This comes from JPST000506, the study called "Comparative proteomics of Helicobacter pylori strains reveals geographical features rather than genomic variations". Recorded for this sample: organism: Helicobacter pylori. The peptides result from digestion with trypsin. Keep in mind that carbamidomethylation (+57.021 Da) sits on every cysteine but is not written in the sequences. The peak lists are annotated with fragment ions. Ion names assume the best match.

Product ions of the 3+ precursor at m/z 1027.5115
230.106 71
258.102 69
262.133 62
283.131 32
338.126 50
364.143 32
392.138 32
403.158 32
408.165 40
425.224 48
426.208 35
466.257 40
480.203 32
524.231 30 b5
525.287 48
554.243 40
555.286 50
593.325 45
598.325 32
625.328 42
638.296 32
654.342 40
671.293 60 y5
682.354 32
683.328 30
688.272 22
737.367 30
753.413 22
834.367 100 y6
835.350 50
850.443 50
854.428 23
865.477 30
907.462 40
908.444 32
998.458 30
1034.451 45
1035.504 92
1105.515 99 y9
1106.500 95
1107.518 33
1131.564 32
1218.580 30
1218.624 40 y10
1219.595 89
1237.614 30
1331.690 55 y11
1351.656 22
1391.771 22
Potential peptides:
1. EEPAPVVEEKPAVESGTIIASIYFDFDK [40%]
2. QEPAPVVEEKPAVESGTIIASIYFDFDK at M+1 [20%]
Another sequence also explains some of the peaks.